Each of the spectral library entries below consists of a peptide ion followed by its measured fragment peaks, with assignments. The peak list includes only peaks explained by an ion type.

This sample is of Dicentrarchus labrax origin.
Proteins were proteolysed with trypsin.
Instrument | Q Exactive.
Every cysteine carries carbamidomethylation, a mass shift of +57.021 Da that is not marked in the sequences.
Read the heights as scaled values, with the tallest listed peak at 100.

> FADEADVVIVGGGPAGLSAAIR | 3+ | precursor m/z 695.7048
1238.72 ; intensité 6 = y14
1125.64 ; intensité 25 = y13
1026.57 ; intensité 100 = y12
969.55 ; intensité 33 = y11
960.47 ; intensité 11 = b9
912.53 ; intensité 18 = y10
855.50 ; intensité 57 = y9
847.38 ; intensité 34 = b8
758.45 ; intensité 34 = y8
748.31 ; intensité 33 = b7
730.30 ; intensité 8 = b7-H2O
687.41 ; intensité 66 = y7
649.25 ; intensité 15 = b6
630.39 ; intensité 20 = y6
534.22 ; intensité 6 = b5
517.31 ; intensité 38 = y5
431.14 ; intensité 8 = internal DEAD
430.28 ; intensité 10 = y4
428.26 ; intensité 21 = y9(2+)
359.24 ; intensité 7 = y3
334.14 ; intensité 9 = b3
316.11 ; intensité 12 = internal ADE
288.20 ; intensité 7 = y2
245.08 ; intensité 7 = internal DE
226.12 ; intensité 13 = internal GPA
219.11 ; intensité 7 = b2
213.16 ; intensité 15 = internal VI
201.12 ; intensité 11 = internal LS
191.12 ; intensité 12 = a2
185.16 ; intensité 22 = internal VI-CO
175.12 ; intensité 43 = y1
173.13 ; intensité 8 = internal LS-CO
169.10 ; intensité 10 = internal PA
155.08 ; intensité 6 = internal GP
Probability correct: 99%

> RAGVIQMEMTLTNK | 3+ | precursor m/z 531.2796
967.46 ; intensité 13 = y8
885.47 ; intensité 20 = b8
857.47 ; intensité 7 = a8
836.42 ; intensité 18 = y7
818.40 ; intensité 7 = y7-H2O
756.42 ; intensité 16 = b7
728.42 ; intensité 11 = a7
707.37 ; intensité 34 = y6
625.38 ; intensité 64 = b6
597.38 ; intensité 12 = a6
576.33 ; intensité 36 = y5
497.32 ; intensité 68 = b5
475.29 ; intensité 16 = y4
469.32 ; intensité 34 = a5
384.23 ; intensité 100 = b4
362.20 ; intensité 28 = y3
356.24 ; intensité 32 = a4
261.16 ; intensité 29 = y2
261.09 ; intensité 13 = internal ME
243.14 ; intensité 6 = y2-H2O
242.15 ; intensité 5 = internal IQ
233.10 ; intensité 12 = internal MT
216.10 ; intensité 15 = internal TN
215.14 ; intensité 40 = internal TL
215.08 ; intensité 6 = internal MT-H2O
197.13 ; intensité 15 = internal TL-H2O
187.14 ; intensité 12 = internal TL-CO
147.11 ; intensité 26 = y1
130.09 ; intensité 9 = y1-NH3
129.10 ; intensité 89 = y1-H2O
129.07 ; intensité 18 = internal AG
Probability correct: 99%

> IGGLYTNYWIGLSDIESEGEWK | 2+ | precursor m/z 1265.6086
2026.95 ; intensité 11 = y17
1926.90 ; intensité 11 = y16+i
1925.90 ; intensité 8 = y16
1811.86 ; intensité 12 = y15
1648.78 ; intensité 37 = y14
1462.71 ; intensité 46 = y13
1349.62 ; intensité 100 = y12
1331.61 ; intensité 6 = y12-H2O
1292.60 ; intensité 14 = y11
1182.60 ; intensité 7 = b10+i
1181.60 ; intensité 6 = b10
1179.52 ; intensité 38 = y10
1164.58 ; intensité 8 = b10-NH3
1092.48 ; intensité 14 = y9
1068.51 ; intensité 9 = b9
1051.49 ; intensité 14 = b9-NH3
977.46 ; intensité 17 = y8
882.44 ; intensité 12 = b8
865.41 ; intensité 8 = b8-NH3
864.37 ; intensité 20 = y7
735.33 ; intensité 34 = y6
702.35 ; intensité 8 = b7-NH3
701.36 ; intensité 5 = b7-H2O
648.30 ; intensité 8 = y5
587.32 ; intensité 6 = b6-H2O
542.23 ; intensité 6 = internal YTNY
519.26 ; intensité 31 = y4
492.24 ; intensité 6 = internal LYTN
464.19 ; intensité 7 = internal NYW
391.20 ; intensité 11 = internal GGLY
379.16 ; intensité 13 = internal YTN
341.22 ; intensité 6 = b4
333.19 ; intensité 25 = y2
313.22 ; intensité 16 = a4
265.12 ; intensité 5 = internal YT
228.13 ; intensité 27 = b3
216.10 ; intensité 6 = internal TN
187.07 ; intensité 6 = internal EG
Probability correct: 99%

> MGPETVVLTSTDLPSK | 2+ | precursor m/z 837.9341
1260.70 ; intensité 24 = y12
1159.65 ; intensité 33 = y11
1060.59 ; intensité 93 = y10
961.52 ; intensité 71 = y9
848.43 ; intensité 60 = y8
714.35 ; intensité 8 = b7
660.36 ; intensité 9 = y6
615.28 ; intensité 9 = b6
597.27 ; intensité 27 = b6-H2O
559.31 ; intensité 10 = y5
542.28 ; intensité 8 = y5-NH3
526.29 ; intensité 9 = internal PETVV
498.20 ; intensité 18 = b5-H2O
444.28 ; intensité 38 = y4
427.22 ; intensité 10 = internal PETV
415.16 ; intensité 17 = b4
387.17 ; intensité 8 = a4
385.17 ; intensité 7 = internal GPET
331.20 ; intensité 100 = y3
328.15 ; intensité 19 = internal PET
326.17 ; intensité 9 = internal DLP
313.19 ; intensité 8 = y3-H2O
310.14 ; intensité 28 = internal PET-H2O
286.12 ; intensité 14 = b3
284.12 ; intensité 25 = internal GPE
234.14 ; intensité 13 = y2
231.10 ; intensité 8 = internal ET
227.10 ; intensité 40 = internal PE
213.09 ; intensité 7 = internal ET-H2O
199.11 ; intensité 17 = internal PE-CO
155.08 ; intensité 21 = internal GP
147.11 ; intensité 17 = y1
129.10 ; intensité 32 = y1-H2O
Probability correct: 99%

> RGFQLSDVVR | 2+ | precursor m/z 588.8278
1020.54 ; intensité 19 = y9
1002.53 ; intensité 20 = b9
974.54 ; intensité 16 = a9
903.47 ; intensité 24 = b8
804.40 ; intensité 94 = b7
787.37 ; intensité 24 = b7-NH3
688.40 ; intensité 9 = y6
580.31 ; intensité 95 = prec-NH3(2+)
579.82 ; intensité 8 = prec-H2O(2+)
489.25 ; intensité 8 = b4
373.26 ; intensité 100 = y3
314.17 ; intensité 8 = internal DVV
274.19 ; intensité 10 = y2
257.16 ; intensité 20 = y2-NH3
197.10 ; intensité 6 = b2-NH3
175.12 ; intensité 99 = y1
158.09 ; intensité 16 = y1-NH3
157.11 ; intensité 18 = y1-H2O
120.08 ; intensité 12 = imm. F
112.09 ; intensité 13 = imm. R-NH3
101.07 ; intensité 6 = imm. Q
86.10 ; intensité 48 = imm. L/I
84.05 ; intensité 8 = imm. Q-NH3
Probability correct: 99%